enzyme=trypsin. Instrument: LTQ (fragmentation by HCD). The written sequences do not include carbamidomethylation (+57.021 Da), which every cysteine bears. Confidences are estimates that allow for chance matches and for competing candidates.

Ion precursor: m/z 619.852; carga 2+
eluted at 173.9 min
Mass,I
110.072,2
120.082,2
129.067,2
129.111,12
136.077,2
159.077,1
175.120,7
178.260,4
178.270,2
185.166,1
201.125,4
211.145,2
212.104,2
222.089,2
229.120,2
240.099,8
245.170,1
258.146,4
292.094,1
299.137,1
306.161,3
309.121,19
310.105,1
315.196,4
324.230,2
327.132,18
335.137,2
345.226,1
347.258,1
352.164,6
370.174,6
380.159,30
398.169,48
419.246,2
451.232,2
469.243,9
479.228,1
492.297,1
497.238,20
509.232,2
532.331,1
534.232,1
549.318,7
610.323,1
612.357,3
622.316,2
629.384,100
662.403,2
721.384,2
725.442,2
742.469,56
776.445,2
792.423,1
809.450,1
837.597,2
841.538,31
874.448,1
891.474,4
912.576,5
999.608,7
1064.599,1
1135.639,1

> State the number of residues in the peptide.
Number of residues: 11.

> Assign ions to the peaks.
y5+ (629.384), y6+ (742.469), b4+ (398.169), y7+ (841.538), b4-H2O+ (380.159), b5+ (497.238), b3-H2O+ (309.121), b3+ (327.132), a5+ (469.243), b2+ (240.099), y1+ (175.120), y9+ (999.608), a4+ (370.174), y8+ (912.576), y5++ (315.196), internal SAV (258.146), y5-NH3+ (612.357), y2+ (306.161), y3+ (419.246), internal IPL (324.230), a2+ (212.104), b2-H2O+ (222.089), internal IP (211.145), y6-NH3+ (725.442), b6+ (610.323), y4+ (532.331), b3-NH3+ (310.105), b5-H2O+ (479.228), internal SA (159.077), a3+ (299.137)

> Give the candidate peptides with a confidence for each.
(pyro)-QQSAVIPLLMR
Estimated probability: 0.99

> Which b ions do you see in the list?
b2, b3, b4, b5 and b6.